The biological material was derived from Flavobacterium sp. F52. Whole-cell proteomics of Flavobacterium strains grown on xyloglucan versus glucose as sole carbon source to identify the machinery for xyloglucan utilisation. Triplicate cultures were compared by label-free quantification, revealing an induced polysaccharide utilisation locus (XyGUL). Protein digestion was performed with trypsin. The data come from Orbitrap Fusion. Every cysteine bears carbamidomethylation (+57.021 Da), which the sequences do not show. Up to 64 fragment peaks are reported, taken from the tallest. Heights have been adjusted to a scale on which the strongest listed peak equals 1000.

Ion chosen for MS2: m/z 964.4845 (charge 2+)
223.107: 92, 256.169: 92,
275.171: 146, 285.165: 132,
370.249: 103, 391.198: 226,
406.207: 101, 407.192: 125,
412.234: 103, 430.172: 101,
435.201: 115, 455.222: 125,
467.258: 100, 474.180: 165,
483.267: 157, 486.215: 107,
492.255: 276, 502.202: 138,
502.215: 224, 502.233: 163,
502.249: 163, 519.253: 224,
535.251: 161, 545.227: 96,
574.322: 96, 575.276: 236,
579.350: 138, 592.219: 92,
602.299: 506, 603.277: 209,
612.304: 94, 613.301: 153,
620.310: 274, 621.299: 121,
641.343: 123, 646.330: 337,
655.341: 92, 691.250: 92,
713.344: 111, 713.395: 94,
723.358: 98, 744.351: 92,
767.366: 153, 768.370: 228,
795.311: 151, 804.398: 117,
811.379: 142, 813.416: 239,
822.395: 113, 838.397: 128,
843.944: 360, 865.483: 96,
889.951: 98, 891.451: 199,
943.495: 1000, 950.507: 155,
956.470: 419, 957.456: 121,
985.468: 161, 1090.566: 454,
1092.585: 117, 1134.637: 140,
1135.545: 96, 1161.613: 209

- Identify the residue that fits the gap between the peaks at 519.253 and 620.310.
  Observed 101.057, residue mass 101.048, matched to threonine (T).

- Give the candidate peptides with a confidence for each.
  FGVSQTFAFPTVYAHQK
Certainty: almost certain, 99%

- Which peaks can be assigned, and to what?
  275.171,y2
391.198,b4
412.234,y3
483.267,y4
502.233,b5-NH3
519.253,b5
602.299,b6-H2O
603.277,b6-NH3
620.310,b6
646.330,y5
767.366,b7
804.398,y14-NH3 2+
838.397,b8
891.451,b16 2+
943.495,y8
985.468,b9
1090.566,y9
1161.613,y10

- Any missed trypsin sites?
  No.

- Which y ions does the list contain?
  y2, y3, y4, y5, y8, y9 and y10.

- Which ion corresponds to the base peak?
  That's y8 at m/z 943.495, in other words the last 8 residues (PTVYAHQK), charge 1+.

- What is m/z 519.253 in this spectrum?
  The peak at m/z 519.253 belongs to b5, i.e. the first 5 residues (FGVSQ), charge 1+.